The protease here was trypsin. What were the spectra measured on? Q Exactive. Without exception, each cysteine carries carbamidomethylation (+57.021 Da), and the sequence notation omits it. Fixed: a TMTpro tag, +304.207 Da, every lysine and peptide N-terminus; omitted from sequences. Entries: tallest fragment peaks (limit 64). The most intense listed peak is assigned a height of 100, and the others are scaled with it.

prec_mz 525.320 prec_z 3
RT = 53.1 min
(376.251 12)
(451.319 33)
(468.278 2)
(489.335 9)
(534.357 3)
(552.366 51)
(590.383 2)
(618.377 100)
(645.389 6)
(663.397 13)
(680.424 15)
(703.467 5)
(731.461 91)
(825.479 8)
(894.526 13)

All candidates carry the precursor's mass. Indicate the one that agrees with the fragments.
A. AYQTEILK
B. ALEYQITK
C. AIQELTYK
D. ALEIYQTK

Result: D, ALEIYQTK. b and y ion matches: 2 for A, 5 for B, 3 for C and 8 for D.

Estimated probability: 99%
Marked peaks:
* 376.251 = b1
* 451.319 = y1
* 489.335 = b2
* 534.357 = y2-H2O
* 552.366 = y2
* 590.383 = a3
* 618.377 = b3
* 663.397 = y3-NH3
* 680.424 = y3
* 703.467 = a4
* 731.461 = b4
* 825.479 = y4-H2O
* 894.526 = b5